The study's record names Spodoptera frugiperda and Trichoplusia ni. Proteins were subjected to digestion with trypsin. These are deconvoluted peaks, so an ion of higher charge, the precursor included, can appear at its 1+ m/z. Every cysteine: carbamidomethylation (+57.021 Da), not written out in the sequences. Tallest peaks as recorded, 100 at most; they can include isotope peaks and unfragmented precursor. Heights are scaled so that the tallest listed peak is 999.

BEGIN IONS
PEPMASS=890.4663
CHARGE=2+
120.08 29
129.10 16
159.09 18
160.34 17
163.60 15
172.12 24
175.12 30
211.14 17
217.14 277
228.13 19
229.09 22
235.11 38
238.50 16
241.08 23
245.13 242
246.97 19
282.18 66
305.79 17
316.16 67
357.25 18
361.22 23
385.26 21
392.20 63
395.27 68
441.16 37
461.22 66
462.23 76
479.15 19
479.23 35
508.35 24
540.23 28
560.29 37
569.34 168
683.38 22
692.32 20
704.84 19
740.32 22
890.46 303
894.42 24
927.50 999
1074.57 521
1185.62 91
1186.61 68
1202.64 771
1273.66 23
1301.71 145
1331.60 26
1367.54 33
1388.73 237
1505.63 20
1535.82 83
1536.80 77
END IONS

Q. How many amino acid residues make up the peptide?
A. 15 residues.

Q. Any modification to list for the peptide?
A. No modification to report.

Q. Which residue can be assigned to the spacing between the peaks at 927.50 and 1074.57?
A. gap=147.07; residue=phenylalanine (F); residue mass=147.07

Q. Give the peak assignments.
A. 927.50: y8, 1202.64: y10, 1074.57: y9, 217.14: a2, 245.13: b2, 1388.73: y12, 569.34: y5, 1301.71: y11, 1535.82: y13, 462.23: internal-FSVQ, 461.22: b4-18, 392.20: b3, 235.11: internal-FS, 560.29: b5-18, 479.23: b4, 175.12: y1, 120.08: imm(F), 683.38: y6, 385.26: y3, 228.13: internal-VQ, 211.14: internal-PI

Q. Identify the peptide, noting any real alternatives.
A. MIFSVQFPFNPSPIR - 99%

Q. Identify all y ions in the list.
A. y1, y3, y5, y6, y8, y9, y10, y11, y12 and y13.

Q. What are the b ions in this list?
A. b2, b3 and b4.

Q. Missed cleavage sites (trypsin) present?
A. Missed sites: 0.